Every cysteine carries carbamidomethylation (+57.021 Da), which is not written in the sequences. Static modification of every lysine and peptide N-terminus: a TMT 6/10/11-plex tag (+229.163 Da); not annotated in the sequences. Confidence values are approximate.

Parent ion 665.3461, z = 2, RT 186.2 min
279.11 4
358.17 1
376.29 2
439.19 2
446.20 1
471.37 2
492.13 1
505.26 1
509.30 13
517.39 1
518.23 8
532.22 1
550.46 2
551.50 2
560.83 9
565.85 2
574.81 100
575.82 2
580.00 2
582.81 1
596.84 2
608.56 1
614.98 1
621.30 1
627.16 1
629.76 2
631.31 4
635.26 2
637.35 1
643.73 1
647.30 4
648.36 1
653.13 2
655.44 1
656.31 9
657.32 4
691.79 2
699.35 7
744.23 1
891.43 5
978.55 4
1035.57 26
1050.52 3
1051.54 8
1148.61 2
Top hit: QLGESFSGIY
ID confidence: very high, 99%
Calculated mass: 1328.6815 Da; Mass error: -2.9 ppm; Intensity explained: 19%; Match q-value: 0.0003; Source protein: Acylamino-acid-releasing enzyme (Apeh, P13676); Protein's organism: Rattus norvegicus; Neutral mass: 1328.678 Da
Ions assigned: 439.19 -> y4 | 891.43 -> b6 | 978.55 -> b7 | 1035.57 -> b8 | 1148.61 -> b9 | 656.31 -> precursor-H2O++

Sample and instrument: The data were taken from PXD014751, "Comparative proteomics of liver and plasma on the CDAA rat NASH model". The sample derives from Rattus norvegicus. Conditions of this sample: strain: Han Wistar (RjHan:WI); time: 12 weeks on diet; diet: CDAA and CSAA animals mixed in one TMT plex. The enzyme used for digestion was trypsin. Instrument: Orbitrap Fusion Lumos (fragmentation by CID). Fragment masses are of low resolution, good to about 0.5 m/z.